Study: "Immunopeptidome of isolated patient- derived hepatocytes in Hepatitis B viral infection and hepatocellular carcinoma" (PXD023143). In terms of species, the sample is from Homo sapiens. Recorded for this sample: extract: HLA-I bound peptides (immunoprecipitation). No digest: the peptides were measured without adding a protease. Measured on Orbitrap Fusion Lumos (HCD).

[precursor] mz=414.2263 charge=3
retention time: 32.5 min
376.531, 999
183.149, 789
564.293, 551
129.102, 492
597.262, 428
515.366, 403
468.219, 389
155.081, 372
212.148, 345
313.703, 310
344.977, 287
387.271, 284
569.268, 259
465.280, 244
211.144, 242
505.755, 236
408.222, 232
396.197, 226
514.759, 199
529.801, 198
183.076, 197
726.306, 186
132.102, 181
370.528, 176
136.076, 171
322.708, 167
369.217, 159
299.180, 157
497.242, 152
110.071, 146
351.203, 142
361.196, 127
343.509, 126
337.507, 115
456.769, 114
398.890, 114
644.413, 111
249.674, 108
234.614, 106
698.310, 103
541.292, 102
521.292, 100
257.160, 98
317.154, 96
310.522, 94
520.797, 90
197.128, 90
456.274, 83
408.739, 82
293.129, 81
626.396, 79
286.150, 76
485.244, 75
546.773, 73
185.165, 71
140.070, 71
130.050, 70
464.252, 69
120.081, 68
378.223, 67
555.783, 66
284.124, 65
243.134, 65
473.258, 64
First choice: (-17.03)-QAEREEKRVL (prob. 0.99)
Modifications: cyclisation to pyroglutamate on the N-terminus
Molecular formula: C52H89N17O18
Intensity explained: 45%
Bonds covered: 8 of 9
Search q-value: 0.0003
Organism: Homo sapiens
Order taken from the database: Q1-A2
Matched peaks: y1 at 132.102, y3 at 387.271, y4 at 515.366, y5 at 644.413, y5^2 at 322.708, y7^2 at 465.280, y7^3 at 310.522, y8^2 at 529.801, b2 at 183.076, b4 at 468.219, b4^2 at 234.614, b5 at 597.262, b6 at 726.306, b8^2 at 505.755, y4-NH3^2 at 249.674, y5-H2O at 626.396, y5-H2O^2 at 313.703, y6-H2O^2 at 378.223, y7-H2O^2 at 456.274, y7-NH3^2 at 456.769, y8-H2O^2 at 520.797, y8-NH3^2 at 521.292, b8-NH3^2 at 497.242, b9-NH3^2 at 546.773, a2 at 155.081, a3 at 284.124, a5 at 569.268, a6 at 698.310, p-H2O^3 at 408.222, int. ER at 286.150